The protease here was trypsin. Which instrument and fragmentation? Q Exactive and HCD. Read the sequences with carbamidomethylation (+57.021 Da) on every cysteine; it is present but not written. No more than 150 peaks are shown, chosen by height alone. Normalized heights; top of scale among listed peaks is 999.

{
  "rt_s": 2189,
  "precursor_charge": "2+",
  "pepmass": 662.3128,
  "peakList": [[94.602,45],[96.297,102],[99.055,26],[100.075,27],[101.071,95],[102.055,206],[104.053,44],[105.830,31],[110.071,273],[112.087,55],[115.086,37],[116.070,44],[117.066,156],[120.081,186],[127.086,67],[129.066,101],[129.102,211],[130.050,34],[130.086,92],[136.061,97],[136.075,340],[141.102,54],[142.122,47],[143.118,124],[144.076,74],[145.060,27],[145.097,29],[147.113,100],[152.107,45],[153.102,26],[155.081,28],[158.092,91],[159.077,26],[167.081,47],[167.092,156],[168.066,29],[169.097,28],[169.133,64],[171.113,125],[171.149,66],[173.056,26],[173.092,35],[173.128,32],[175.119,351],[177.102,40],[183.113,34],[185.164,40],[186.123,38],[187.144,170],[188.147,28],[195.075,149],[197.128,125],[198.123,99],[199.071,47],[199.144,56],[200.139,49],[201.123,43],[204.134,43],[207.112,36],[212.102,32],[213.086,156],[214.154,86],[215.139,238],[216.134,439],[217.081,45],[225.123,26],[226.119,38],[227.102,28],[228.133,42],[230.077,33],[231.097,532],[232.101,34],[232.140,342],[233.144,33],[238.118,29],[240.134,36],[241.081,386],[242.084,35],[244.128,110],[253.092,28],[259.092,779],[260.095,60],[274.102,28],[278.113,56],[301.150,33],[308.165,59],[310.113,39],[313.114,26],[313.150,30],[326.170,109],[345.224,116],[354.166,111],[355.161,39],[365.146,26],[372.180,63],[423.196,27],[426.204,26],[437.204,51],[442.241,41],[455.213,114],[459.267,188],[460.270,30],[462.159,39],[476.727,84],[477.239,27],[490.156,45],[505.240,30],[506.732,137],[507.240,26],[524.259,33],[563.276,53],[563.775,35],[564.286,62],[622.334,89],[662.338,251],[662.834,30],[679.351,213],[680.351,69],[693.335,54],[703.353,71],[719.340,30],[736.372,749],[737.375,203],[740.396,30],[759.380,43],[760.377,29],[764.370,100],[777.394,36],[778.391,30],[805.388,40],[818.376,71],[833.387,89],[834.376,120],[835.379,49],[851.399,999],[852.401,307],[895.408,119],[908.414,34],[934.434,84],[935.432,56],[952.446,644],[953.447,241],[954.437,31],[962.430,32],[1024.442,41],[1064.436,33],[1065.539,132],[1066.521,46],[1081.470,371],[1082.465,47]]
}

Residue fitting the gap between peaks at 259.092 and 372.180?
The residue mass of leucine or isoleucine (L/I) is 113.084, which matches the gap of 113.088.

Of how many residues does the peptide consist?
Residue count: 12.

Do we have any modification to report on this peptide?
Reportable modification: yes; deamidation on N5.

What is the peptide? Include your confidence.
{"EELTN[Deamidated]GGYNIGR": "high, 99%"}

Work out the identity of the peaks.
  102.06 a1
  112.09 imm(R-NH3)
  136.08 imm(Y)
  143.12 internal IG-CO
  145.06 internal N[Deamidated]G-CO
  158.09 y1-NH3
  171.11 internal IG
  173.06 internal N[Deamidated]G
  175.12 y1
  187.14 internal LT-CO
  188.15 internal LT-CO M+1
  197.13 internal LT-H2O
  199.07 internal TN[Deamidated]-H2O
  200.14 internal NI-CO
  215.14 internal LT
  217.08 internal TN[Deamidated]
  228.13 internal NI
  230.08 internal N[Deamidated]GG
  231.10 a2
  232.10 a2 M+1
  232.14 y2
  233.14 y2 M+1
  241.08 b2-H2O
  242.08 b2-H2O M+1
  259.09 b2
  260.10 b2 M+1
  274.10 internal TN[Deamidated]G
  278.11 internal YN
  345.22 y3
  354.17 b3-H2O
  372.18 b3
  426.20 y8^2
  442.24 y4-NH3
  455.21 b4-H2O
  459.27 y4
  460.27 y4 M+1
  476.73 y9^2
  524.26 y10-H2O^2
  622.33 y5
  679.35 y6
  680.35 y6 M+1
  719.34 y7-NH3
  736.37 y7
  737.38 y7 M+1
  834.38 y8-NH3
  835.38 y8-NH3 M+1
  851.40 y8
  852.40 y8 M+1
  934.43 y9-H2O
  935.43 y9-H2O M+1
  952.45 y9
  953.45 y9 M+1
  1065.54 y10

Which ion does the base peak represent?
The annotation at m/z 851.399 is y8, which stands for the last 8 residues (NGGYNIGR), charge 1+.